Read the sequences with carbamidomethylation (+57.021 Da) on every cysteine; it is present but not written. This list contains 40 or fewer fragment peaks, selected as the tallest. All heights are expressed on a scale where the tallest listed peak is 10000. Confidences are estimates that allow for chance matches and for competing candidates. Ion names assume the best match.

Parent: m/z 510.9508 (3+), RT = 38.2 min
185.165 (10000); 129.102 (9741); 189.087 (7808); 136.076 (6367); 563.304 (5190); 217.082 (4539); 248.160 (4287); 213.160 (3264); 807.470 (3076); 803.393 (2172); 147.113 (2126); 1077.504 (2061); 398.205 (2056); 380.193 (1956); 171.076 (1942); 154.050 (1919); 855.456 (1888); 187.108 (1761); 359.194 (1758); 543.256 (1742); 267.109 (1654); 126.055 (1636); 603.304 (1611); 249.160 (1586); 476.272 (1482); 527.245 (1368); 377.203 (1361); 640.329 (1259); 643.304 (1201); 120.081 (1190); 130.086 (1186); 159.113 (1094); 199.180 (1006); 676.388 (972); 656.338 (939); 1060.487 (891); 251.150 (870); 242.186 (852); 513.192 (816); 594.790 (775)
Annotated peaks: 147.113 y1 +K, 248.160 y2 +T, 377.203 y3 +E, 476.272 y4 +V, 563.304 y5 +S, 676.388 y6 +I, 1077.504 y10, 603.304 y11^2+ +K, 213.160 b2 +VI, 855.456 b8, 129.102 y1-H2O, 130.086 y1-NH3, 359.194 y3-H2O, 1060.487 y10-NH3, 594.790 y11-NH3^2+, 185.165 a2
Best hit: VIIKDDGNISVETK
P(correct): 99%
Other candidates: none close
Calculated mass: 1529.8301 Da | Backbone bonds with an ion: 9 of 13 | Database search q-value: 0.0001 | Protein: ATP-dependent zinc metalloprotease FtsH (ftsH, H9UAJ7) | Protein positions: 55-68 | Neutral mass: 1529.831 Da

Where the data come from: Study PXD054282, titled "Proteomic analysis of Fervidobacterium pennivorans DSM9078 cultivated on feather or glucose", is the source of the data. Sample species: Fervidobacterium pennivorans DSM 9078. Sample details: strain: DSM 9078; genome: CP003260. Digested with trypsin. Measurements were performed with Orbitrap Exploris 480 as the instrument.